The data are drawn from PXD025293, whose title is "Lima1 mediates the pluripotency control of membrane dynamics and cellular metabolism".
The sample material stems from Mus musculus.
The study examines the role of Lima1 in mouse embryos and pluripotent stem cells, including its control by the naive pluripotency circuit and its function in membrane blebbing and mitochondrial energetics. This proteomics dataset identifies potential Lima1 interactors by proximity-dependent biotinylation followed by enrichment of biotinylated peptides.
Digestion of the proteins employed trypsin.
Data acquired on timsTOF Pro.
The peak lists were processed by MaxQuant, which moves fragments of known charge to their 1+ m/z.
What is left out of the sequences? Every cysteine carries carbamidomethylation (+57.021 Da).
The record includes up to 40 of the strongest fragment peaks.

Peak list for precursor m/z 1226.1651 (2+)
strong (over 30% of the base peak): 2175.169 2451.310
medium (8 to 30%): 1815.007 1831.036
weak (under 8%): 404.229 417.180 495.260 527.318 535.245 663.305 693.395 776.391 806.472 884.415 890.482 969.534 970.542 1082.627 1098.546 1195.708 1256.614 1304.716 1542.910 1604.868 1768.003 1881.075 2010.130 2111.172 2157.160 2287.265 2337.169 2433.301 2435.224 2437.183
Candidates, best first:
1. YLPPATQVVLISATLP(ox)HEILEM, probability 0.45
2. YLPPATQVVLISATLPH(ox)EILEM, probability 0.25
3. YLPPATQVVLISATLPHEILEM(ox), probability 0.20
Positional isomers that this scan does not fully resolve.
Observed mass: 2450.316 Da
Marked peaks (first sequence):
884.415: y7
969.534: b9
970.542: b9 isotope
1082.627: b10
1098.546: y9
1195.708: b11
1256.614: y11
2157.160: y20-H2O
2175.169: y20
2451.310: p